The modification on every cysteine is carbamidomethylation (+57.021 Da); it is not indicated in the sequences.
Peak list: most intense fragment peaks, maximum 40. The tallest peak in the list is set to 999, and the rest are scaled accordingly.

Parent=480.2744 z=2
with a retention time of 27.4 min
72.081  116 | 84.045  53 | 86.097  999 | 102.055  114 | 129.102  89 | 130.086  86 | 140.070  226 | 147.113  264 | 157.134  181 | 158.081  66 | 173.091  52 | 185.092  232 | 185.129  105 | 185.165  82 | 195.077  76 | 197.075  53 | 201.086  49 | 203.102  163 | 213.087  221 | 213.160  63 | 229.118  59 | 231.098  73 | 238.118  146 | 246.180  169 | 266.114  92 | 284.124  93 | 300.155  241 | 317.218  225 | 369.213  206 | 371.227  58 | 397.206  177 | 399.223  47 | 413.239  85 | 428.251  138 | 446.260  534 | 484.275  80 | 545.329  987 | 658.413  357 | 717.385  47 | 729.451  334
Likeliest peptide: ETALVEAVK
ID confidence: very strong
Formula: C42H74N10O15; Theoretical neutral mass: 958.5335 Da; Matched intensity: 83%; Bonds covered: 7 of 8; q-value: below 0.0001; Protein match: Nucleoporin NUP82 (SMACR_05282, A0A8S8ZLS3); Neutral mass: 958.534 Da
Fragment matches:
147.113	y1
246.180	y2
317.218	y3
446.260	y4
545.329	y5
658.413	y6
729.451	y7
231.098	b2
129.102	y1-H2O
130.086	y1-NH3
428.251	y4-H2O
213.087	b2-H2O
284.124	b3-H2O
397.206	b4-H2O
102.055	a1
203.102	a2
157.134	internal AL-CO
173.091	internal TA
185.129	internal AL
185.165	internal LV-CO
201.086	internal EA
213.160	internal LV
229.118	internal VE
300.155	internal VEA
399.223	internal VEAV
413.239	internal ALVE
72.081	imm V
84.045	imm E-H2O
86.097	imm L/I

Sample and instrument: Organism of origin: Sordaria macrospora. Sample details: strain: R19027 (wild type); genotype: wild type; genome: PRJNA391581; material: mycelium; time: 7 days; medium: BMM liquid medium; method: trypsin digestion, pH 8. Protease: trypsin.